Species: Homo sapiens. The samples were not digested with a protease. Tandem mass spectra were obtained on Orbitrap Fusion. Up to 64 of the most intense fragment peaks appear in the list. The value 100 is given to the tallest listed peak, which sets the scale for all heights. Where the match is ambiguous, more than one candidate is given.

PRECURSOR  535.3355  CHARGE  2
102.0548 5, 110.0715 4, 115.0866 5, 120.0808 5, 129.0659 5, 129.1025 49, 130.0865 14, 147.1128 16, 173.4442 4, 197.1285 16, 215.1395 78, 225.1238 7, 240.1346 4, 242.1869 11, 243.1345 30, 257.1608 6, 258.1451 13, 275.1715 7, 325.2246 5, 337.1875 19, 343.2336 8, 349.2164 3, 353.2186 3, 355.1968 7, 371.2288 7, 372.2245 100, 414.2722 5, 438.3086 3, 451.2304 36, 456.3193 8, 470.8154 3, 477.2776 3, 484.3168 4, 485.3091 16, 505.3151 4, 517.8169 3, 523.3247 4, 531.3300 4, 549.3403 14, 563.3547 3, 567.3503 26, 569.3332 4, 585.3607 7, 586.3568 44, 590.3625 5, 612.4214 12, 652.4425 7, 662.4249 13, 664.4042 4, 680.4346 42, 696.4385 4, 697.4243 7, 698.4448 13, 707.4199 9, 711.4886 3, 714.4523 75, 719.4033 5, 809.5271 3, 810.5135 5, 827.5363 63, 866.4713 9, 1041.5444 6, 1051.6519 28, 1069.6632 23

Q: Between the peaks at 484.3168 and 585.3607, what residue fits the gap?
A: The gap comes to 101.0439. The residue that fits is threonine (T), residue mass 101.0477.

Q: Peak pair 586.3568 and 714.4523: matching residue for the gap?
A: The spacing comes out at 128.0955. That corresponds to lysine (K), residue mass 128.0950.

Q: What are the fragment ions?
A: {"a1": 102.0548, "y1-H2O": 129.1025, "y1-NH3": 130.0865, "y1": 147.1128, "a2": 215.1395, "b2-H2O": 225.1238, "internal IK": 242.1869, "b2": 243.1345, "y2-H2O": 257.1608, "y2-NH3": 258.1451, "y2": 275.1715, "internal IKT-H2O": 325.2246, "internal IKT": 343.2336, "y6-NH3++": 349.2164, "y3-NH3": 355.1968, "y3": 372.2245, "y7++": 414.2722, "a4": 456.3193, "y8++": 470.8154, "b4": 484.3168, "y4": 485.3091, "b5-H2O": 567.3503, "y5-NH3": 569.3332, "b5": 585.3607, "y5": 586.3568, "b6-H2O": 680.4346, "y6-H2O": 696.4385, "y6-NH3": 697.4243, "b6": 698.4448, "y6": 714.4523, "y7-H2O": 809.5271, "y7-NH3": 810.5135, "y7": 827.5363, "p": 1069.6632}

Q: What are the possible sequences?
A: EIIKTLPQK, probability 0.99

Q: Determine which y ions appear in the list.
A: y1, y2, y3, y4, y5, y6, y7 and y8.

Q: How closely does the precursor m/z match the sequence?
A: Compared with the calculated m/z (535.3344), the error amounts to +2.0 ppm.